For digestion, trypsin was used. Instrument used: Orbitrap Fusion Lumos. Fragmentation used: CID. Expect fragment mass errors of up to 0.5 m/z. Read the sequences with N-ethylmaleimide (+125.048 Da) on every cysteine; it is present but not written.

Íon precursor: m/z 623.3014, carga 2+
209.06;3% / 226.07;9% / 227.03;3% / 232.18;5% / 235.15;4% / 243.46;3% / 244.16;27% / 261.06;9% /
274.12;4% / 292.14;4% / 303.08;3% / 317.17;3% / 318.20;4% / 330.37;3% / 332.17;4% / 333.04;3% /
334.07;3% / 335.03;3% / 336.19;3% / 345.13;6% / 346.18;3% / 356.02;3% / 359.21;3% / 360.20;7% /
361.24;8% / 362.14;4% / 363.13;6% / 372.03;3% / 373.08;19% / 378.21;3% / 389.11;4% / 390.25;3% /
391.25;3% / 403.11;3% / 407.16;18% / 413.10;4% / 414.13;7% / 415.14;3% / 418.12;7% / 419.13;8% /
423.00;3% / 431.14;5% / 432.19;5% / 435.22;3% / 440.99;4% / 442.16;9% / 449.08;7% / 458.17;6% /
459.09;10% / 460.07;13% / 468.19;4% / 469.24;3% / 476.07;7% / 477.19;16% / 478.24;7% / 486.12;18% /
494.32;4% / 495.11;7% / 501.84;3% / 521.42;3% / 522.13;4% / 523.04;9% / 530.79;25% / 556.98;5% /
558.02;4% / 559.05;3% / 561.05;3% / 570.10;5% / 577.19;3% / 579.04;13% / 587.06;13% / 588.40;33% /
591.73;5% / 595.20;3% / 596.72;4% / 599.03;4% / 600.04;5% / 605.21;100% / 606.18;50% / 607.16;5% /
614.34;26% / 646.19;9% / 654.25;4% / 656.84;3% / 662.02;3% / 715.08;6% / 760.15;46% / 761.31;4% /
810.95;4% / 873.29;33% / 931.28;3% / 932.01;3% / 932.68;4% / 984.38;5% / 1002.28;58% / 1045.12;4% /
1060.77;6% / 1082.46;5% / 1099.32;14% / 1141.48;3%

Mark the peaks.
| m/z | ion |
|---|---|
| 303.08 | y3 |
| 418.12 | y4 |
| 646.19 | y6 |
| 760.15 | y7 |
| 873.29 | y8 |
| 1002.28 | y9 |
| 244.16 | b2 |
| 373.08 | b3 |
| 486.12 | b4 |
| 600.04 | b5 |
| 715.08 | b6 |
| 1099.32 | b10 |
| 984.38 | y9-H2O |
| 226.07 | b2-H2O |
| 356.02 | b3-NH3 |
| 468.19 | b4-H2O |
| 458.17 | a4 |
| 614.34 | precursor-H2O^2 |
| 761.31 | y7 isotope |

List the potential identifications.
NEEINDIDGVK - confident, 99%

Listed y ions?
y3, y4, y6, y7, y8 and y9.